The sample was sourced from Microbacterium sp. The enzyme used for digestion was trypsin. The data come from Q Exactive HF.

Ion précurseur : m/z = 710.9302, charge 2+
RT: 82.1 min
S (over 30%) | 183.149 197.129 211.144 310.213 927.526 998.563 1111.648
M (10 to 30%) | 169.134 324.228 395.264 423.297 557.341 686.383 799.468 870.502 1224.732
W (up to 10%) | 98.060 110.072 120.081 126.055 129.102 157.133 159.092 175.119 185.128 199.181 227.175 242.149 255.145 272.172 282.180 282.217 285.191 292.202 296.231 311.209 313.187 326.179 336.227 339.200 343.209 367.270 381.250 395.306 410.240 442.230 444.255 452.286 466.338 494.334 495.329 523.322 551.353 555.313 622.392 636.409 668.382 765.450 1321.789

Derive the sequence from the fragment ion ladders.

Precursor m/z = 710.9302, charge = 2+, neutral mass = 1419.846 Da.

Stepping through the y ions from the C-terminus, beginning from water plus a proton (19.018):
y1 175.119: +156.101 = R
y2 272.172: +97.053 = P
y3 343.209: +71.037 = A
y4 444.255: +101.046 = T
y5 557.341: +113.086 = L/I
y6 686.383: +129.042 = E
y7 799.468: +113.085 = L/I
y8 870.502: +71.034 = A
y9 927.526: +57.024 = G
y10 998.563: +71.037 = A
y11 1111.648: +113.085 = L/I
y12 1224.732: +113.084 = L/I
y13 1321.789: +97.057 = P
From: last y ion; to: whole peptide (MH+); difference: 99.06 = V

We read the b series from the N-terminus, starting from a proton (1.007):
b2 197.129: +196.122 = a mass that would fit P + V
b3 310.213: +113.084 = L/I
b4 423.297: +113.084 = L/I
b5 494.334: +71.037 = A
b6 551.353: +57.019 = G
b7 622.392: +71.039 = A

The matching peptide is VPIIAGAIELTAPR; 1419.845 Da is its calculated mass. The ladders do not distinguish L from I.

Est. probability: 99%
Fragment ions: {"175.119": "y1", "272.172": "y2", "343.209": "y3", "444.255": "y4", "557.341": "y5", "686.383": "y6", "799.468": "y7", "870.502": "y8", "927.526": "y9", "998.563": "y10", "1111.648": "y11", "1224.732": "y12", "1321.789": "y13", "197.129": "b2", "310.213": "b3", "423.297": "b4", "494.334": "b5", "551.353": "b6", "622.392": "b7", "255.145": "y2-17", "326.179": "y3-17", "292.202": "b3-18", "169.134": "a2", "282.217": "a3", "466.338": "a5", "157.133": "int(IA-28)", "183.149": "int(PI-28)", "185.128": "int(IA)", "199.181": "int(II-28)", "211.144": "int(PI)", "227.175": "int(II)", "242.149": "int(IAG)", "313.187": "int(IAGA)", "324.228": "int(PII)", "395.264": "int(PIIA)", "452.286": "int(PIIAG)", "523.322": "int(PIIAGA)"}